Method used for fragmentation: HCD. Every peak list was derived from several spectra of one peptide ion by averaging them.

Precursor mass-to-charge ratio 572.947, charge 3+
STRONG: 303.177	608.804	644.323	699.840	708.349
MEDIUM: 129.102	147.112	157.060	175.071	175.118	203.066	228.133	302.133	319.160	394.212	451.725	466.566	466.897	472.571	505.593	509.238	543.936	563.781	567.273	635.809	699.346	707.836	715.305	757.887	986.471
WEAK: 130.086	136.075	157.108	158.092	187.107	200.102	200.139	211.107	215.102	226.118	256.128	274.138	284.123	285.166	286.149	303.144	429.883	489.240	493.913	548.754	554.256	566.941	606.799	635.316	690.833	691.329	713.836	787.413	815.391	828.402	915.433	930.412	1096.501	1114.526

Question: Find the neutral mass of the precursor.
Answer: The value is 1715.819 Da, the product of (m/z − 1.00728) and 3.

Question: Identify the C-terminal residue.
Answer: Arginine, R.

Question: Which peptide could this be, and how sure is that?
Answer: SDVQAAKDDAARAN[Deamidated]QR
Estimated probability: 0.99

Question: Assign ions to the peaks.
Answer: y12 2+ at 644.323, y2 at 303.177, y13 2+ at 708.349, y11 2+ at 608.804, y13-NH3 2+ at 699.840, y14 3+ at 505.593, y7 2+ at 394.212, b2 at 203.066, y8 2+ at 451.725, y1 at 175.118, b3 at 302.133, b14 2+ at 707.836, internal VQ at 228.133, y14 2+ at 757.887, y6-NH3 at 699.346, y9 2+ at 509.238, y13 3+ at 472.571, a2 at 175.071, y15 3+ at 543.936, parent-NH3 3+ at 567.273, y12-NH3 2+ at 635.809, internal DV-CO at 187.107, a3 at 274.138, y7 at 787.413, internal QA at 200.102, b8 at 815.391, b9 at 930.412, y4 at 489.240, y1-H2O at 157.108, y2-NH3 at 286.149, y2-H2O at 285.166, parent-H2O 3+ at 566.941, internal AK at 200.139, y12-H2O 2+ at 635.316, y1-NH3 at 158.092, b6-H2O at 554.256, b3-H2O at 284.123, internal DV at 215.102